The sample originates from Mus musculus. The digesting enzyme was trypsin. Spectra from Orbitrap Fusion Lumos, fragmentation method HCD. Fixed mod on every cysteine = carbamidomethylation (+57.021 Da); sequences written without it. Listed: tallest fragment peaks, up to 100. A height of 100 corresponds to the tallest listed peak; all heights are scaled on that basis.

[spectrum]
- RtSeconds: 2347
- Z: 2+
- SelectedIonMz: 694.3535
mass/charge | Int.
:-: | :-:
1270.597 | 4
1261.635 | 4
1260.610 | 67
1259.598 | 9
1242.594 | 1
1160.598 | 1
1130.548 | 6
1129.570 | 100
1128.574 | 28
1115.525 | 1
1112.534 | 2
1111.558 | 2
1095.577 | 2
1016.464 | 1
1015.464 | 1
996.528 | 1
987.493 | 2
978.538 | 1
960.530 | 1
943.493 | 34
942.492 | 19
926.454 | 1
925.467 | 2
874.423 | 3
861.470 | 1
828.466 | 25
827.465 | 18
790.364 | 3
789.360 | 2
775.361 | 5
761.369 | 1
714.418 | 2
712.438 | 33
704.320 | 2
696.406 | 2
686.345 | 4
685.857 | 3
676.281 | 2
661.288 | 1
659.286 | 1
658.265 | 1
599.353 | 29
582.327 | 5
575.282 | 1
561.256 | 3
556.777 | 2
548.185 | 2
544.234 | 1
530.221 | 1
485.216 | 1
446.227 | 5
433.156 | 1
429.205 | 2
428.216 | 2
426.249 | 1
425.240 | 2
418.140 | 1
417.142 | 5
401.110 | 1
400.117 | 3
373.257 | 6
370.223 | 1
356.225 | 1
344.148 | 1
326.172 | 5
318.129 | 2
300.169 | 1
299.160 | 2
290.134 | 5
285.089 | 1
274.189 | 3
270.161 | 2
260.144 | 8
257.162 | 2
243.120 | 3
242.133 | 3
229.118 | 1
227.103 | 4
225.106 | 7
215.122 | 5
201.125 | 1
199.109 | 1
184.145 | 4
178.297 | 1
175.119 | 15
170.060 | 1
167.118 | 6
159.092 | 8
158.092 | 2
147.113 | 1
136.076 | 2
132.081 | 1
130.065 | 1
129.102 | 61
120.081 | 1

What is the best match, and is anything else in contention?
KMWDDLPEVVR
ID confidence: 0.99
Next best: none

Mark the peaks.
158.092 -> y1-NH3 | 159.092 -> immonium W | 175.119 -> y1 | 242.133 -> b2-H2O | 243.120 -> b2-NH3 | 257.162 -> y2-NH3 | 260.144 -> b2 | 274.189 -> y2 | 326.172 -> int. DLP | 344.148 -> int. DDL | 373.257 -> y3 | 417.142 -> int. WDD | 425.240 -> int. PEVV | 428.216 -> b3-H2O | 433.156 -> int. MWD | 446.227 -> b3 | 548.185 -> int. MWDD | 561.256 -> b4 | 582.327 -> y5-NH3 | 599.353 -> y5 | 658.265 -> b5-H2O | 676.281 -> b5 | 712.438 -> y6 | 761.369 -> a6 | 789.360 -> b6 | 827.465 -> y7 | 925.467 -> y8-NH3 | 942.492 -> y8 | 1015.464 -> b8 | 1016.464 -> b8 iso1 | 1128.574 -> y9 | 1242.594 -> y10-NH3

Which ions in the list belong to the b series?
b2, b3, b4, b5, b6 and b8.

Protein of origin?
D-beta-hydroxybutyrate dehydrogenase, mitochondrial (Bdh1, Q80XN0), residues 259 to 269.

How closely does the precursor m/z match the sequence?
m/z (calc) = 694.3556; error = -3.0 ppm.